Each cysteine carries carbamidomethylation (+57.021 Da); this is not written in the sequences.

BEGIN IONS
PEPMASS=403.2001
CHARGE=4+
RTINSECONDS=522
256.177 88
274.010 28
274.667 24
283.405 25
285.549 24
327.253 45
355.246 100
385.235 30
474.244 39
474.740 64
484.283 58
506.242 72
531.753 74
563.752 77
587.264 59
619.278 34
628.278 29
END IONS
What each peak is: 506.242 (y8++); 563.752 (y9++ +D); 628.278 (y10++ +E); 256.177 (b2 +RV); 355.246 (b3 +V); 484.283 (b4 +E); 531.753 (y9-CH4SO++); 619.278 (y10-H2O++); 327.253 (a3)
Sequence: RVVEDGDRPM(ox)TYR
Match probability: 90%
PTMs: oxidation on M10; Elemental formula: C66H108N22O23S; Theoretical neutral mass: 1608.7678 Da; Mass error: +2.1 ppm; Matched intensity: 66%; Backbone bonds with an ion: 4 of 12; Organism: Myxococcus xanthus; Neutral mass: 1608.771 Da

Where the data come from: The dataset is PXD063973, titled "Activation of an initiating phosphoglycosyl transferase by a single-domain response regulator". organism=Myxococcus xanthus DK 1622. Experimental condition: strain: DK1622 background; material: cells. The sample was digested using trypsin. The measurements used Orbitrap Exploris 480 as the mass spectrometer and HCD for fragmentation.